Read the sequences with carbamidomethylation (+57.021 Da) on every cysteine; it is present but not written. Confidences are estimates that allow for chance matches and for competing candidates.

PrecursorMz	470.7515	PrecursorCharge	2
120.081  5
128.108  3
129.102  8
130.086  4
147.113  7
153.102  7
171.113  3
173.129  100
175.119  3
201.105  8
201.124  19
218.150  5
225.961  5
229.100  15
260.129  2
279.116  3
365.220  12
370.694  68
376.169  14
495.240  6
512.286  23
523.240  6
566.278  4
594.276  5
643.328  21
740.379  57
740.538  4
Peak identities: y1 +K = 147.113 | y2 +A = 218.150 | y3 +F = 365.220 | y4 +F = 512.286 | y5 +M = 643.328 | y6 +P = 740.379 | y6²⁺ = 370.694 | b2 +SL = 201.124 | y1-H2O = 129.102 | y1-NH3 = 130.086 | a2 = 173.129 | int(PM-CO) = 201.105 | int(PM) = 229.100 | int(MF) = 279.116 | int(PMF) = 376.169 | int(PMFF) = 523.240 | int(PMFFA) = 594.276 | immonium F = 120.081
First choice: SLPMFFAK, 99%
Calculated monoisotopic mass: 939.4888 Da; Precursor error: -0.4 ppm; Share of listed intensity explained: 91%; Precursor neutral mass: 939.488 Da; Residues the ladder does not order: S1-L2

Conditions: Organism: Scophthalmus maximus. Sample conditions: material: liver lipid droplets; time: 48 hours post-injection; treatment: PBS injection (control). The proteins were cleaved with trypsin. Mass spectrometer: Q Exactive HF. Fragmentation method: HCD.